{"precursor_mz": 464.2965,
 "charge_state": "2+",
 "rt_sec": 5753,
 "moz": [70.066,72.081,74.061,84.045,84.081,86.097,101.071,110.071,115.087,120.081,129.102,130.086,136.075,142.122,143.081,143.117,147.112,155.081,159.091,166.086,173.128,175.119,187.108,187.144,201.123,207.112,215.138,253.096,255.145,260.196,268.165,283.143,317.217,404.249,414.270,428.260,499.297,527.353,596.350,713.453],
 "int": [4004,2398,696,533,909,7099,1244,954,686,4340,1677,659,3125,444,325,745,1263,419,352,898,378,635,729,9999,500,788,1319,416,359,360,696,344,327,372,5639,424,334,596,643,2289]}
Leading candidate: TISVIPGLK
Match confidence: 0.99
PTMs: none
Calculated mass: 926.5801 Da
Share of listed intensity explained: 70%
Backbone bonds with an ion: 6 of 8
Precursor neutral mass: 926.578 Da
Peak labels: y1 (147.112), y2 (260.196), y3 (317.217), y4 (414.270), y5 (527.353), y7 (713.453), b2 (215.138), y1-H2O (129.102), y1-NH3 (130.086), a1 (74.061), a2 (187.144), int PG (155.081), int IS-CO (173.128), int SV (187.108), int IS (201.123), int IPG (268.165), immonium P (70.066), immonium V (72.081), immonium K-NH3 (84.081), immonium L/I (86.097)

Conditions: Species sampled: Mus musculus. Conditions of this sample: genotype: wild type. Peptides were produced with trypsin as the protease. Instrument and fragmentation method: Q Exactive Plus, HCD.